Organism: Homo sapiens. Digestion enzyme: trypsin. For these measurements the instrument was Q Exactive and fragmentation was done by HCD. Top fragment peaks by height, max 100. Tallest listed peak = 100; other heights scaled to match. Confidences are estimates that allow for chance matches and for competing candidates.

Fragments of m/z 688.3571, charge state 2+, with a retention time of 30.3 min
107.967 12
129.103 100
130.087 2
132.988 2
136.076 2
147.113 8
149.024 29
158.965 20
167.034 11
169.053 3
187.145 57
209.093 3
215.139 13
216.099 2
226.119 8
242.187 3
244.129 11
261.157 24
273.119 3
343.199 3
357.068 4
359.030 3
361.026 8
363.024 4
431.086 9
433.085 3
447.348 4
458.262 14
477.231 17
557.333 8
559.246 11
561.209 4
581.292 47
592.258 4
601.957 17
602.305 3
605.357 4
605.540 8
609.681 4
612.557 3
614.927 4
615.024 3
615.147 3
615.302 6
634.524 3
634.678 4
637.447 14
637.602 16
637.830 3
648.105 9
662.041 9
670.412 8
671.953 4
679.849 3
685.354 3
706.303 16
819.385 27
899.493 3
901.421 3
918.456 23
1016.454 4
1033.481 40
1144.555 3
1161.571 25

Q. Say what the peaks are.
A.
m/z 147.113: y1
m/z 261.157: y2
m/z 477.231: y4
m/z 592.258: y5
m/z 706.303: y6
m/z 819.385: y7
m/z 918.456: y8
m/z 1033.481: y9
m/z 1161.571: y10
m/z 581.292: y10++
m/z 637.830: y11++
m/z 215.139: b2
m/z 458.262: b4
m/z 557.333: b5
m/z 670.412: b6
m/z 899.493: b8
m/z 615.302: b11++
m/z 129.103: y1-H2O
m/z 130.087: y1-NH3
m/z 244.129: y2-NH3
m/z 901.421: y8-NH3
m/z 1016.454: y9-NH3
m/z 1144.555: y10-NH3
m/z 187.145: a2
m/z 679.849: precursor-NH3++
m/z 242.187: internal LK
m/z 343.199: internal KDV

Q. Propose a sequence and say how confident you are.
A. TLKDVLNDSENK
Probability correct: 99%

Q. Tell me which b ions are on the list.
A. b2, b4, b5, b6, b8 and b11.